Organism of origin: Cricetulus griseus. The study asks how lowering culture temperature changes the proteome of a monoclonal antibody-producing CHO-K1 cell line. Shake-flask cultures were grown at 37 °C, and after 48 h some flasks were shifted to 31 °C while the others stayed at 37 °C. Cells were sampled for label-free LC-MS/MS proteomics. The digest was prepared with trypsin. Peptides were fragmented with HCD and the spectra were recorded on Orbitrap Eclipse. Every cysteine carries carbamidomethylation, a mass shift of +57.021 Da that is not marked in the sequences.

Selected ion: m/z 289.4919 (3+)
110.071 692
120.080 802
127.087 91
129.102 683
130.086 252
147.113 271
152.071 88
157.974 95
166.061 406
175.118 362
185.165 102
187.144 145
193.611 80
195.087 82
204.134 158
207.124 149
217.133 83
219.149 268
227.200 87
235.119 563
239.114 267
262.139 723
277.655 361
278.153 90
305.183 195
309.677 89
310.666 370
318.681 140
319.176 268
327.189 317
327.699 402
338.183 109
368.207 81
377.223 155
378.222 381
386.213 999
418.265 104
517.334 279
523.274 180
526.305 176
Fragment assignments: 175.118 -> y1+, 386.213 -> y3+, 193.611 -> y3++, 523.274 -> y4+, 262.139 -> y4++, 310.666 -> y5++, 219.149 -> a2+, 207.124 -> int PH-CO, 235.119 -> int PH, 110.071 -> immonium H, 120.080 -> immonium F
Sequence: VFPHPNR (prob. 0.99)
Mods: none
Precursor error: -2.3 ppm
Explained intensity: 47%
Bonds covered: 4 of 6
Precursor neutral mass: 865.454 Da
Order taken from the database: V1-F2, P5-N6